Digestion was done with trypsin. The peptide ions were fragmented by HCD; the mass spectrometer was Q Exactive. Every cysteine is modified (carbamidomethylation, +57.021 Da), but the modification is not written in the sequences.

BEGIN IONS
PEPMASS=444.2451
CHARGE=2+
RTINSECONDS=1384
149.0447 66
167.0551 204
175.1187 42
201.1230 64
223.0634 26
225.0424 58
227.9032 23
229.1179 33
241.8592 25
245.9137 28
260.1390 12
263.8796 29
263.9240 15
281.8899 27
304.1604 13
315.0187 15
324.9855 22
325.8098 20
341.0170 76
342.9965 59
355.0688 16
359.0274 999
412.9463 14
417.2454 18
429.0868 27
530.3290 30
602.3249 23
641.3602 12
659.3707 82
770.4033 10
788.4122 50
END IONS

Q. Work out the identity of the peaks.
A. y1 +R 175.1187 | y2 +E 304.1604 | y3 +L 417.2454 | y4 +L 530.3290 | y5 +E 659.3707 | y6 +E 788.4122 | b2 +VE 229.1179 | y5-H2O 641.3602 | y6-H2O 770.4033 | a2 201.1230

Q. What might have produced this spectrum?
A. VEELLER
Certainty: high, 99%